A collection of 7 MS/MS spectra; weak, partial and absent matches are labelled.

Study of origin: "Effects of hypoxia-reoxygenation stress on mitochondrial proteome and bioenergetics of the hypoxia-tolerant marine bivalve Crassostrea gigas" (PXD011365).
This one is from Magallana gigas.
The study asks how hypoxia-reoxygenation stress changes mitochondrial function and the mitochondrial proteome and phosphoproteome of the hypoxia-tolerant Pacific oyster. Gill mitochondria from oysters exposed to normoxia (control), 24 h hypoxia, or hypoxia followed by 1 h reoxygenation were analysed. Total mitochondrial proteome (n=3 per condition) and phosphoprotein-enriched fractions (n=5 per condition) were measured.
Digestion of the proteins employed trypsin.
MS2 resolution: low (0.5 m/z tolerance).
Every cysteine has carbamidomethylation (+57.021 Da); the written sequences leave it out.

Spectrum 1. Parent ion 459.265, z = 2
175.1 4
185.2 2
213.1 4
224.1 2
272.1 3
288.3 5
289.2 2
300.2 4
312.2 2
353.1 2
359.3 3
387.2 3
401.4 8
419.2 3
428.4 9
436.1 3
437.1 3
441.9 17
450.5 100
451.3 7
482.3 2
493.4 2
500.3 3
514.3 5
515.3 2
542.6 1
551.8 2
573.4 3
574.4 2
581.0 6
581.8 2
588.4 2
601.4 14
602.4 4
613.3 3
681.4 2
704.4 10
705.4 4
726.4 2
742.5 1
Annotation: nothing assigned
Ranking: not identified
Observed mass: 916.515 Da

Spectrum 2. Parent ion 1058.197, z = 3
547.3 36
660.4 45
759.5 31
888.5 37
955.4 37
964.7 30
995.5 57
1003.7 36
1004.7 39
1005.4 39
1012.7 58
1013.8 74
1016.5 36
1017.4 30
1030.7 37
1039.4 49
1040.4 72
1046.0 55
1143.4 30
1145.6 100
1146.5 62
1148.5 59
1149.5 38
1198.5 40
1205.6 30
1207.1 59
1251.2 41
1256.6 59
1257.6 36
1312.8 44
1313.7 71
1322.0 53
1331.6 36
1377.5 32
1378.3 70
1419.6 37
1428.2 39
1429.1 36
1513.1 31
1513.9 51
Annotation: nothing assigned
Ranking: unassigned
Observed mass: 3171.569 Da

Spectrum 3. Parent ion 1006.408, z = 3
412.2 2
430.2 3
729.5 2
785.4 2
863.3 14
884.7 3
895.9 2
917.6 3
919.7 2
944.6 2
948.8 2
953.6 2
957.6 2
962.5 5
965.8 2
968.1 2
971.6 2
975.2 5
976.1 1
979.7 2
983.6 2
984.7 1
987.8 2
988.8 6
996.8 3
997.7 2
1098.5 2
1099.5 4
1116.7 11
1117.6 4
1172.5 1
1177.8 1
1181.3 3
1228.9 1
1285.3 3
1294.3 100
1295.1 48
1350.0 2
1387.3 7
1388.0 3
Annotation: nothing assigned
Ranking: no reliable match
Observed mass: 3016.202 Da

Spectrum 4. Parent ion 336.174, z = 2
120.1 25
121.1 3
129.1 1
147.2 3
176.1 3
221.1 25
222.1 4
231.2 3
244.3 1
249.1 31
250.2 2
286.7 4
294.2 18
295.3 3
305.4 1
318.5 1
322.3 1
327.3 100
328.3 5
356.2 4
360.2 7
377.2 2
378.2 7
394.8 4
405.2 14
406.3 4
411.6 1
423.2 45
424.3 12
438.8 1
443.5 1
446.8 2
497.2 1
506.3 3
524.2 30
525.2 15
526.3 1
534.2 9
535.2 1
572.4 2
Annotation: nothing assigned
Ranking: no reliable match
Observed mass: 670.333 Da

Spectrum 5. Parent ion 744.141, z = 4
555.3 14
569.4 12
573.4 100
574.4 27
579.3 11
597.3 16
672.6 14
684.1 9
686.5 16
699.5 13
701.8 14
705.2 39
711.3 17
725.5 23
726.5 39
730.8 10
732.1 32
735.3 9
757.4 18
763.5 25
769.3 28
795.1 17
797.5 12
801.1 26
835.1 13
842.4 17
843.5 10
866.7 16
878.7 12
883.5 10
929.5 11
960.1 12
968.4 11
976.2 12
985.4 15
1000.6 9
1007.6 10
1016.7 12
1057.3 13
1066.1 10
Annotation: nothing assigned
Ranking: not identified
Observed mass: 2972.535 Da

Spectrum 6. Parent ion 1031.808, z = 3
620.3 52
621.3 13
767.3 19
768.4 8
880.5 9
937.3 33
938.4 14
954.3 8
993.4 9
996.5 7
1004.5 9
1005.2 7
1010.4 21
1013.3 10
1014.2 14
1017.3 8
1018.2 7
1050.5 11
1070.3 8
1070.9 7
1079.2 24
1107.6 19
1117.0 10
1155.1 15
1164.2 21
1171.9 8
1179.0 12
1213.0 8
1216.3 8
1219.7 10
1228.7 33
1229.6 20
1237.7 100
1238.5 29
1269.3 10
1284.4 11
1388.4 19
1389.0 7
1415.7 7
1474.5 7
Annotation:
| m/z | ion |
|---|---|
| 620.3 | y6+ |
| 621.3 | y6+ isotope |
| 767.3 | y7+ |
| 768.4 | y7+ isotope |
| 880.5 | y8+ |
| 937.3 | y9+ |
| 938.4 | y9+ isotope |
| 1050.5 | y10+ |
| 1079.2 | b19++ |
| 1107.6 | b20++ |
| 1155.1 | b21-H2O++ |
| 1164.2 | b21++ |
| 1228.7 | b11+ or b22-H2O++ |
| 1237.7 | b22++ |
| 1284.4 | y12+ |
| 1388.4 | b25++ |
| 1415.7 | y13+ |
| 1474.5 | b27++ |
Ranking:
1. GVFHGIENFINEASYMSM[+15.9949]IGLM[+15.9949]PGFGDK (65%)
2. GVFHGIENFINEASYM[+15.9949]SMIGLM[+15.9949]PGFGDK (25%)
Observed mass: 3092.402 Da

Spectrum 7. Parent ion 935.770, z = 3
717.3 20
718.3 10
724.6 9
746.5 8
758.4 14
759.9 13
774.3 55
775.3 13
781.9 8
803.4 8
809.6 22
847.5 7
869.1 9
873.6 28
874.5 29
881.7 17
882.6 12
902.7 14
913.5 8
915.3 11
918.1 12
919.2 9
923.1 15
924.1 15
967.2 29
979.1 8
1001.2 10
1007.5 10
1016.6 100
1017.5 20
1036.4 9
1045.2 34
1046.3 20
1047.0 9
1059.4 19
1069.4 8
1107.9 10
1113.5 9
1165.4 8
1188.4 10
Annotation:
| m/z | ion |
|---|---|
| 717.3 | y6+ |
| 718.3 | y6+ isotope |
| 724.6 | b13++ |
| 759.9 | b14++ |
| 774.3 | y7+ |
| 775.3 | y7+ isotope |
| 809.6 | b15++ |
| 873.6 | y8+ |
| 967.2 | b17++ |
| 1016.6 | b18++ or b9+ |
| 1045.2 | b19++ |
| 1059.4 | y9+ or y19++ |
| 1113.5 | b10-NH3+ |
| 1188.4 | y10+ |
Ranking:
1. SPHRPNDDPNVFAAVEWVGPNSDER (90%)
Bonds covered: 6 of 24
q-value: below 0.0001
Observed mass: 2804.288 Da